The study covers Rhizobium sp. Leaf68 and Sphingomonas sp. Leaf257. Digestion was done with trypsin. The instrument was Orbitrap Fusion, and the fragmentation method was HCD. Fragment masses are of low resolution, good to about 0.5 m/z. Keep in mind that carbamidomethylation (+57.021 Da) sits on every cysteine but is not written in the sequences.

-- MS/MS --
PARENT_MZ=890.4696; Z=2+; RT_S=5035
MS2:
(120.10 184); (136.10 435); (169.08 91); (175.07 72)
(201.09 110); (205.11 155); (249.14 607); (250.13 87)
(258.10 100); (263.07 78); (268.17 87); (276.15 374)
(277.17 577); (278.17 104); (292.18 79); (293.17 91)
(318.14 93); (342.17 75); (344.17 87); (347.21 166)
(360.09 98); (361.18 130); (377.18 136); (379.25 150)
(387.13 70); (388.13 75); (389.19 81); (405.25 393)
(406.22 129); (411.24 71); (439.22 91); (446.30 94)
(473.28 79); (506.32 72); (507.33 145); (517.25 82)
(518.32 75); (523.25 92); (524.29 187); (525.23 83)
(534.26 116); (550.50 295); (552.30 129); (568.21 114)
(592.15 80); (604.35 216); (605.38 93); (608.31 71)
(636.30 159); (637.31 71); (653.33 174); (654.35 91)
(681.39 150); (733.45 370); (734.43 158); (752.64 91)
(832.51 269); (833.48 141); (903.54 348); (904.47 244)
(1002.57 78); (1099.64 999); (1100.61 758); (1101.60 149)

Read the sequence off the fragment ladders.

The precursor has m/z 890.4696 and charge 2+, which gives a neutral mass of 1778.925 Da.

Reading from the C-terminal end, the y series starts at water plus a proton (19.018):
y1 175.07: +156.05 = R
y2 276.15: +101.08 = T
y3 347.21: +71.06 = A
y4 446.30: +99.09 = V
y5 517.25: +70.95 = A
y6 604.35: +87.10 = S
y7 733.45: +129.10 = E
y8 832.51: +99.06 = V
y9 903.54: +71.03 = A
y10 1002.57: +99.03 = V
y11 1099.64: +97.07 = P
The whole peptide (MH+) lies 680.29 above the last y ion, matching an unresolved gap

With a proton (1.007) as the starting point, the b ladder from the N-terminus reads:
b2 277.17: +276.16 = a gap, perhaps E + F, or E + M(+15.99), or L/I + Y
b ion 552.30: +275.13 = a gap, perhaps C(+57.02) + D, or F + K/Q, or K/Q + M(+15.99)
b ion 681.39: +129.09 = E

From these steps alone: <276.16><275.13>EPVAVESAVATR.

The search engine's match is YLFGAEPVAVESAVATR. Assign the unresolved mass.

- YL: calculated 276.147, observed 276.16
- FGA: calculated 275.127, observed 275.13
Its calculated mass is 1778.920 Da, and the precursor gives 1778.925.

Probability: 0.99
Identified fragments: 1099.64 y11; 1100.61 y11 13C; 249.14 a2; 277.17 b2; 276.15 y2; 733.45 y7; 903.54 y9; 550.50 y11(2+); 832.51 y8; 904.47 y9 13C; 604.35 y6; 524.29 a5; 120.10 immonium F; 653.33 a6; 347.21 y3; 734.43 y7 13C; 681.39 b6; 833.48 y8 13C; 552.30 b5; 534.26 b5-18; 446.30 y4; 605.38 y6 13C; 752.64 y15(2+); 517.25 y5; 1002.57 y10; 175.07 y1